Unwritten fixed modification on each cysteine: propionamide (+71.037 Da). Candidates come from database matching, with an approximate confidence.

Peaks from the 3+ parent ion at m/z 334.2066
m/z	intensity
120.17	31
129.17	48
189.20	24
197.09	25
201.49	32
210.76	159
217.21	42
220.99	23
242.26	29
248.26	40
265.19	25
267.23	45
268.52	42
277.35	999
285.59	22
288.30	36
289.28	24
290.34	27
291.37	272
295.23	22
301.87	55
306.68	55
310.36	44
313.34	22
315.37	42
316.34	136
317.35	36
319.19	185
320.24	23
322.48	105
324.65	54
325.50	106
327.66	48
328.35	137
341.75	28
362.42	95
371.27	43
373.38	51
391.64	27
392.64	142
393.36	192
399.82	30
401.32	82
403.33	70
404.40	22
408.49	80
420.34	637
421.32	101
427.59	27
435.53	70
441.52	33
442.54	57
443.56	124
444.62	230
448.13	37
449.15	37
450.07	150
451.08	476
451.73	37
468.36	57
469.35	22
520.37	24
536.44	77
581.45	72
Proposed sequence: LKEPITATK - confident
Molecular formula: C45H81N11O14
Matched intensity: 32%
Protein: Calcium-binding adhesion protein (CD630_27970, Q183N3)
Location: 864-872
Species: Clostridioides difficile
Precursor neutral mass: 999.598 Da
Ions assigned:
420.34	y4
291.37	b5 2+
444.62	y8 2+
319.19	y3
210.76	y4 2+
328.35	p-H2O 3+
421.32	y4 isotope
581.45	b5
468.36	b4
248.26	y2
242.26	b2
469.35	b4 isotope

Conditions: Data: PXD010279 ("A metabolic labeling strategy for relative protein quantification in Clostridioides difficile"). organism=Clostridioides difficile 630. Sample details: strain: 630Δerm; material: cells; extract: cytosolic protein fraction; medium: brain heart infusion (BHI) complex medium; time: late exponential phase; internal standard: 15N-labelled cells grown on 15N-CDCM. The digestion used trypsin. The mass spectrometer used was LTQ Orbitrap Velos, with CID as the fragmentation method. Low-resolution MS/MS; allow 0.5 m/z on fragment masses.